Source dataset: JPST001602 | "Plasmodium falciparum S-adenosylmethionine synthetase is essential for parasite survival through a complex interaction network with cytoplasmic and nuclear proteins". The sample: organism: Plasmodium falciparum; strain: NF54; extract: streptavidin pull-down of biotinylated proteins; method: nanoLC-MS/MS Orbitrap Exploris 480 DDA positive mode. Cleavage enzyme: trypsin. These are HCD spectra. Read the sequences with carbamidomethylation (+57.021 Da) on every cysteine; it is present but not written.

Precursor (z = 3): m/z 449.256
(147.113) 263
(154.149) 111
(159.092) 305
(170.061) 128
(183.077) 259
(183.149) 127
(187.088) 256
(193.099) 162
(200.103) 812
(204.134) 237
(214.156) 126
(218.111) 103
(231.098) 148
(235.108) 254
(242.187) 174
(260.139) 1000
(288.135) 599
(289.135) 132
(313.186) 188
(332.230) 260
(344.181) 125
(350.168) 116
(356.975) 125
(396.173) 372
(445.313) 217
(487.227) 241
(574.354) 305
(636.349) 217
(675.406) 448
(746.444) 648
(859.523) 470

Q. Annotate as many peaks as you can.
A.
m/z 260.139: a2
m/z 200.103: int(AQ)
m/z 746.444: y7
m/z 288.135: b2
m/z 859.523: y8
m/z 675.406: y6
m/z 159.092: immonium W
m/z 574.354: y5
m/z 147.113: y1
m/z 332.230: y3
m/z 487.227: b4
m/z 204.134: y2
m/z 445.313: y4
m/z 313.186: int(AQL)
m/z 242.187: int(LK)
m/z 231.098: int(TE)
m/z 344.181: int(TEL)

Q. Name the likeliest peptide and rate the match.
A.
  TWAQLATELKGK - 99%

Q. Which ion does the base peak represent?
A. The signal at m/z 260.139 is annotated a2: the first 2 residues (TW), charge 1+, minus CO.